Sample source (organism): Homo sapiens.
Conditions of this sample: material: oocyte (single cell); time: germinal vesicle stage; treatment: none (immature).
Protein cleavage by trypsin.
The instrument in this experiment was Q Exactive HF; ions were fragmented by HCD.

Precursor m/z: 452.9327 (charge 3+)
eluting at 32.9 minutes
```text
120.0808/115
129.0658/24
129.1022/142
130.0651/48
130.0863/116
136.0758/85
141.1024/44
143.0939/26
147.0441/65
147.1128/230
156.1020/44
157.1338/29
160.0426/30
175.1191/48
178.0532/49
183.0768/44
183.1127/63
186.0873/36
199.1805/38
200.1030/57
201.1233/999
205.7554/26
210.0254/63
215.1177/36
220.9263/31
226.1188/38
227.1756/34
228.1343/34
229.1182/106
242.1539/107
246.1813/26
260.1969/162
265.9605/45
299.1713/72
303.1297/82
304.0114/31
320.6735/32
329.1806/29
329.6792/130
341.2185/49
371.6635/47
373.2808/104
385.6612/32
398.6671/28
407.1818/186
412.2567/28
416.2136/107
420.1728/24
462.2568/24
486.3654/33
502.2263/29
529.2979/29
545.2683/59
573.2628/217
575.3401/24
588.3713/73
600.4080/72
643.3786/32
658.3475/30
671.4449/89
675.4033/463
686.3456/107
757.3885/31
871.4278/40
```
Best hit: ASREELANLLIK
Est. probability: 99%
Elemental formula: C59H105N17O19
Theoretical neutral mass: 1355.7773 Da
Precursor mass error: -0.7 ppm
Matched intensity: 31%
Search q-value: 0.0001
Protein match: NACHT, LRR and PYD domains-containing protein 4 (NLRP4, Q96MN2)
Location: 50-61
Observed mass: 1355.776 Da
Order not fixed by the main ion series: S2-E5
What each peak is: y1 = 147.11, b5 = 573.26, y2 = 260.20, y1-18 = 129.10, y1-17 = 130.09, b6 = 686.35, y3 = 373.28, y6 = 671.44, y5 = 600.41, internal LAN = 299.17, a5 = 545.27, internal NLL = 341.22, b8 = 871.43, y4 = 486.37, y11^2 = 643.38, b7 = 757.39, a6 = 658.35, internal SREE = 502.23, internal LANL = 412.26